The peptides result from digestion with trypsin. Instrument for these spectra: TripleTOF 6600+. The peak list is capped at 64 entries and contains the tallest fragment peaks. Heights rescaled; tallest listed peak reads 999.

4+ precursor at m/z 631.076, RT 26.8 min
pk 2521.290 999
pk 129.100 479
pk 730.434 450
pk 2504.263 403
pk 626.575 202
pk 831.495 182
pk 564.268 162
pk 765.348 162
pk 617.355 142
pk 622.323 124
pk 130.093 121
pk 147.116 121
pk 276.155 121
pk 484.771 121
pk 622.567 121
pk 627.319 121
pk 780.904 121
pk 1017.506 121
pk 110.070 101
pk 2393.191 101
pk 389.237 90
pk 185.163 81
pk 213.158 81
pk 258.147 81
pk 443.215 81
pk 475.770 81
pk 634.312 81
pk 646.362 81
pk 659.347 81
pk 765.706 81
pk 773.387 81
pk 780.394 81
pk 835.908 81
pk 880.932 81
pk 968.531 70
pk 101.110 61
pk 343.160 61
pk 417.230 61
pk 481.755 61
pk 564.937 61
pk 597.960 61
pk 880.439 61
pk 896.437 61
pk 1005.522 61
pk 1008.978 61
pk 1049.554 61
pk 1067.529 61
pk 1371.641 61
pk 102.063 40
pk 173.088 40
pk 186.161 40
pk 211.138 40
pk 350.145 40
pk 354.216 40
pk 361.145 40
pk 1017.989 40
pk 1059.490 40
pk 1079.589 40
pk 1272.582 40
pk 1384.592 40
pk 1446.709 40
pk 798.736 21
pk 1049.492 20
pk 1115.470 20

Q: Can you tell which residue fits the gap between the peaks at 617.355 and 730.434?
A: The step is 113.079; leucine or isoleucine (L/I) has residue mass 113.084 and matches it.

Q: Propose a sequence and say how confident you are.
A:
#1 KVENYKAEIEGYEHTIEVLEK, 99%

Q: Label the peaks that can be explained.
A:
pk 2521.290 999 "precursor"
pk 129.100 479 "unassigned"
pk 730.434 450 "y6"
pk 2504.263 403 "unassigned"
pk 626.575 202 "precursor-H2O^4"
pk 831.495 182 "y7"
pk 564.268 162 "b14^3"
pk 765.348 162 "unassigned"
pk 617.355 142 "y5"
pk 622.323 124 "b11-H2O^2"
pk 130.093 121 "unassigned"
pk 147.116 121 "unassigned"
pk 276.155 121 "y2"
pk 484.771 121 "y8^2"
pk 622.567 121 "unassigned"
pk 627.319 121 "unassigned"
pk 780.904 121 "unassigned"
pk 1017.506 121 "b17^2"
pk 110.070 101 "immonium H"
pk 2393.191 101 "y20"
pk 389.237 90 "y3"
pk 185.163 81 "int(VL-CO)"
pk 213.158 81 "int(VL)"
pk 258.147 81 "y2-H2O"
pk 443.215 81 "int(AEIE)"
pk 475.770 81 "y8-H2O^2"
pk 634.312 81 "b5"
pk 646.362 81 "unassigned"
pk 659.347 81 "y11^2"
pk 765.706 81 "unassigned"
pk 773.387 81 "unassigned"
pk 780.394 81 "y13^2"
pk 835.908 81 "y14-H2O^2"
pk 880.932 81 "unassigned"
pk 968.531 70 "y8"
pk 101.110 61 "unassigned"
pk 343.160 61 "int(VEN)"
pk 417.230 61 "b7^2"
pk 481.755 61 "b8^2"
pk 564.937 61 "unassigned"
pk 597.960 61 "b15^3"
pk 880.439 61 "y15^2"
pk 896.437 61 "b15^2"
pk 1005.522 61 "unassigned"
pk 1008.978 61 "b17-NH3^2"
pk 1049.554 61 "unassigned"
pk 1067.529 61 "unassigned"
pk 1371.641 61 "unassigned"
pk 102.063 40 "unassigned"
pk 173.088 40 "unassigned"
pk 186.161 40 "unassigned"
pk 211.138 40 "unassigned"
pk 350.145 40 "unassigned"
pk 354.216 40 "unassigned"
pk 361.145 40 "unassigned"
pk 1017.989 40 "unassigned"
pk 1059.490 40 "unassigned"
pk 1079.589 40 "y9-H2O"
pk 1272.582 40 "unassigned"
pk 1384.592 40 "unassigned"
pk 1446.709 40 "y12"
pk 798.736 21 "unassigned"
pk 1049.492 20 "unassigned"
pk 1115.470 20 "unassigned"